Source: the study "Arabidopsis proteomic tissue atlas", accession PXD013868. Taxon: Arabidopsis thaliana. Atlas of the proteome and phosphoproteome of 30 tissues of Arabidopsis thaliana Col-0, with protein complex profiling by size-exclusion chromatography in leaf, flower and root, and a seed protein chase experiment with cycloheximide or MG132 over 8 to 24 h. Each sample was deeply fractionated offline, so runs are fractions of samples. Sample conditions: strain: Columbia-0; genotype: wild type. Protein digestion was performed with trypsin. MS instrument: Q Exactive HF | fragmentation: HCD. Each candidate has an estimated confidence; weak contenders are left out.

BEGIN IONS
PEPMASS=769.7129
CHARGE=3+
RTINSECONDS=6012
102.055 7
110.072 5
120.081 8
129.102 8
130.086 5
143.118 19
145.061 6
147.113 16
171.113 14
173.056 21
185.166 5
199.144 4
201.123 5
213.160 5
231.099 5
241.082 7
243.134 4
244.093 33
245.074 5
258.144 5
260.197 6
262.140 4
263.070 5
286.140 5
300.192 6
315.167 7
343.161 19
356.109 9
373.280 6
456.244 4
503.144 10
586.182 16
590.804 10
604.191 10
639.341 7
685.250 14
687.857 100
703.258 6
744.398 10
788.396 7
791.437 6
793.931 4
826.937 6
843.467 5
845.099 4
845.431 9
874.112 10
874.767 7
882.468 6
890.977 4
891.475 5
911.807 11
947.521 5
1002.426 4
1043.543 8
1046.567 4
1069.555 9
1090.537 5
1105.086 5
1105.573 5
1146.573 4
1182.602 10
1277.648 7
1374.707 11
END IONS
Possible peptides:
1. EEDM[+15.9949]TVVLPPHSFSSFDLLK, 0.99
Mods: oxidation on M4 | Share of listed intensity explained: 50% | Bonds covered: 10 of 19 | Measured neutral mass: 2306.117 Da | Stretches of unproven order: E1-T5, S12-D17
What each peak is: 102.06: a1, 110.07: H immonium, 120.08: F immonium, 129.10: y1-18, 130.09: y1-17, 147.11: y1, 185.17: VL-28 internal, 199.14: VV internal, 201.12: TV internal, 213.16: VL internal, 231.10: a2, 241.08: b2-18, 260.20: y2, 263.07: DM[+15.9949] internal, 300.19: TVV internal, 356.11: b3-18, 373.28: y3, 503.14: b4-18, 590.80: y10(2+), 604.19: b5-18, 687.86: y12(2+), 703.26: b6-18, 744.40: y13(2+), 791.44: y7-18, 793.93: y14(2+), 843.47: y15(2+), 1043.54: y9, 1277.65: y11, 1374.71: y12